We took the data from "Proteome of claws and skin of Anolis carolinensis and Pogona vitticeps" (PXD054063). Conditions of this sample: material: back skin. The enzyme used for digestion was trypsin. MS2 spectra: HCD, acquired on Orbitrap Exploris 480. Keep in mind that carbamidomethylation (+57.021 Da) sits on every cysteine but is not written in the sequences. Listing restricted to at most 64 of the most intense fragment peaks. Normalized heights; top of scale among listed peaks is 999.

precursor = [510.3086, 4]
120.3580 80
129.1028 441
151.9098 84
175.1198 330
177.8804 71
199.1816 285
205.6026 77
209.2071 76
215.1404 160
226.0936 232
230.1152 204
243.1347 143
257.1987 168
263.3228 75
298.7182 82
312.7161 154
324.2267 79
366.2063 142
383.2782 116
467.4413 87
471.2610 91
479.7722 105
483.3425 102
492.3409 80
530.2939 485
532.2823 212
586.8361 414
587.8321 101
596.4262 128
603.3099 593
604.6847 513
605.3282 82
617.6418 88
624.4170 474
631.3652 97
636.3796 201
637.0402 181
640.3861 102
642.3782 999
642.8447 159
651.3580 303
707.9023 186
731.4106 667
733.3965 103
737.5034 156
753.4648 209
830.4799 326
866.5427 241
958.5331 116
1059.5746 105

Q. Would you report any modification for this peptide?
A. No reportable modification.

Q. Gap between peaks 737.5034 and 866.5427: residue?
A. Subtraction gives 129.0393, which matches the residue mass of glutamate (E) (129.0426).

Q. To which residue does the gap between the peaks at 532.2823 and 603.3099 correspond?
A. For a gap of 71.0276, the match is alanine (A), with residue mass 71.0371.

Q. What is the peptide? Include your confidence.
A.
  ILRIQLELTQVKAEIDR	firm

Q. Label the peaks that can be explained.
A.
175.1198 y1
199.1816 a2
215.1404 internal LT
230.1152 internal TQ
243.1347 internal LE
312.7161 b5²⁺
366.2063 y6²⁺
383.2782 b3
471.2610 y8-NH3²⁺
479.7722 y8²⁺
530.2939 y9²⁺
532.2823 y4
586.8361 y10²⁺
596.4262 a5
603.3099 y5
604.6847 y15³⁺
624.4170 b5
642.3782 y16³⁺
642.8447 y11-NH3²⁺
651.3580 y11²⁺
707.9023 y12²⁺
731.4106 y6
737.5034 b6
830.4799 y7
866.5427 b7
958.5331 y8
1059.5746 y9

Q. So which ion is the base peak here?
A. m/z 642.3782 is due to y16³⁺, that is, the last 16 residues (LRIQLELTQVKAEIDR), charge 3+.

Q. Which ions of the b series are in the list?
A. b3, b5, b6 and b7.

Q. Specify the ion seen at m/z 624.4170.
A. Ion b5 is the peak at m/z 624.4170: the first 5 residues (ILRIQ), charge 1+.